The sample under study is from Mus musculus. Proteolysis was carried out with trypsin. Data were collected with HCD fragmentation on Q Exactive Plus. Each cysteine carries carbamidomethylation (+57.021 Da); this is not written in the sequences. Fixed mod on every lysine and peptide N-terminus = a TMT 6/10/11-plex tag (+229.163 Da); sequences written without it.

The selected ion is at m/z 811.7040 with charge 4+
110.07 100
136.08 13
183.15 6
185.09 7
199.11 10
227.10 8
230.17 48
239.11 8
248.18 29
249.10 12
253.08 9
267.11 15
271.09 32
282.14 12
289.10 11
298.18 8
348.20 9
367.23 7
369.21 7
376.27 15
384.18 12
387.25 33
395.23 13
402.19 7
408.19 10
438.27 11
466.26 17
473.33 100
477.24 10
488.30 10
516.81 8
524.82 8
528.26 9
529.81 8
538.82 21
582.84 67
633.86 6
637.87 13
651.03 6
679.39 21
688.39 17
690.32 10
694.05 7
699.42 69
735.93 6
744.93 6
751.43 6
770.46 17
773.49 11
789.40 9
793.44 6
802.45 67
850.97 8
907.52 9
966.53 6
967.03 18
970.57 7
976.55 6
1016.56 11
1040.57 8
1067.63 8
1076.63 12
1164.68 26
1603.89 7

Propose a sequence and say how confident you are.
KADTTTPTTIDPIHEPPSLAPEPK
Confidence: secure

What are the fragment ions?
y2	473.33
imm. H	110.07
y4	699.42
b11^2	802.45
y9^2	582.84
tag ion	230.17
b3^2	387.25
y9	1164.68
b6^2	538.82
b9-18^2	679.39
b14-18^2	967.03
b9^2	688.39
y5	770.46
internal PPSLA	466.26
y1	376.27
internal HE	267.11
internal PPSL	395.23
b8^2	637.87
internal PPS	282.14
internal HE-18	249.10
b6	1076.63
b3	773.49
b5^2	488.30
internal PIHE	477.24
internal TP	199.11
internal PTTID	528.26
internal PIH	348.20
b13^2	907.52
internal EP	227.10
internal PSL	298.18
y8	1067.63
b15^2	1040.57
b12^2	850.97
internal HE-28	239.11
b6-18^2	529.81
internal PS	185.09
b15^3	694.05
b11	1603.89
internal PSLA	369.21
y7	970.57
b14^3	651.03
b10-18^2	735.93
b10^2	744.93
b11-18^2	793.44

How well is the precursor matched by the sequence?
The m/z should be 811.7075 in theory, so the error is -4.3 ppm.

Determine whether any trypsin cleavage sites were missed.
No cut occurred after K1, so the count is 1.